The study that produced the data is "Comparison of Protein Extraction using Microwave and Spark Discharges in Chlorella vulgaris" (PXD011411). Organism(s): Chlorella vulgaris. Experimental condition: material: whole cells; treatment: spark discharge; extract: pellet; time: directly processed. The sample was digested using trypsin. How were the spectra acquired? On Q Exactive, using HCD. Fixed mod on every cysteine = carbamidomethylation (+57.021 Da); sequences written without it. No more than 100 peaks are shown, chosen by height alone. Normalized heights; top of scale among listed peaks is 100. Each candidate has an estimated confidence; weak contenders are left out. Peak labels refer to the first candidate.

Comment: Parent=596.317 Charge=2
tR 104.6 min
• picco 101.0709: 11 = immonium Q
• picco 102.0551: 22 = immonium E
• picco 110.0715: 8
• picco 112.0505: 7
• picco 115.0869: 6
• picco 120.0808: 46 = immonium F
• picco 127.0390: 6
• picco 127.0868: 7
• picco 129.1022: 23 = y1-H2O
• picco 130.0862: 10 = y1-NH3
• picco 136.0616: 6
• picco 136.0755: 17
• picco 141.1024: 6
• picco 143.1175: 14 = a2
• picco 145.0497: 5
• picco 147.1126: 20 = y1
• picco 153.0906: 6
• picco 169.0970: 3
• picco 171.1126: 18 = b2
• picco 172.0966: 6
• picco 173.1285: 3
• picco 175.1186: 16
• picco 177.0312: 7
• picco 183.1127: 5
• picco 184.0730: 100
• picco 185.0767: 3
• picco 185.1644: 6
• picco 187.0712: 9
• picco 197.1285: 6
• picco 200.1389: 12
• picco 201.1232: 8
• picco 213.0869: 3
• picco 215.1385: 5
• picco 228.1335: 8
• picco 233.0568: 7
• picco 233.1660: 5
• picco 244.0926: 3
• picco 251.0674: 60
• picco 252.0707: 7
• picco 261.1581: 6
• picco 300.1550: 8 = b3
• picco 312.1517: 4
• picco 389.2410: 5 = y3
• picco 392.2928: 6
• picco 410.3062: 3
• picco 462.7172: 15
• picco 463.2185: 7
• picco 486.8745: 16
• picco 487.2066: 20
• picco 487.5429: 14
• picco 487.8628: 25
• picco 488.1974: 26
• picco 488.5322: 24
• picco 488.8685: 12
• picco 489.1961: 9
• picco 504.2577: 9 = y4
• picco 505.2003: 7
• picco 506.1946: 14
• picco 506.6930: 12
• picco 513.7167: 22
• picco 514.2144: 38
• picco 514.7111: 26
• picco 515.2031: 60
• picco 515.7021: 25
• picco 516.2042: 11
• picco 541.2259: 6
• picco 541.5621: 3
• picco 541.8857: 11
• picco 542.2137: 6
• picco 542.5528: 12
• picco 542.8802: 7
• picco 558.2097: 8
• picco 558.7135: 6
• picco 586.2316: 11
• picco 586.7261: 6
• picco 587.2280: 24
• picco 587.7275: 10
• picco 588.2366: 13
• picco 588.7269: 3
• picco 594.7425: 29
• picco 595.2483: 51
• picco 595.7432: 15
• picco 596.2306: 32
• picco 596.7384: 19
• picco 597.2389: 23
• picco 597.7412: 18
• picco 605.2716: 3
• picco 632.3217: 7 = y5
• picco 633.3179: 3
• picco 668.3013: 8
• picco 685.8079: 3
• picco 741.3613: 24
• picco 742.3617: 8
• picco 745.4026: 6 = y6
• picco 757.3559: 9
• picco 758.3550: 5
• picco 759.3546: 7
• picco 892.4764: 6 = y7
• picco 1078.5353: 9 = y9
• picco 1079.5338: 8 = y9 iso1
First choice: LGEFLQDLEK
Confidence: 99%
Mods: none
Calculated monoisotopic mass: 1190.6183 Da
Measured neutral mass: 1190.619 Da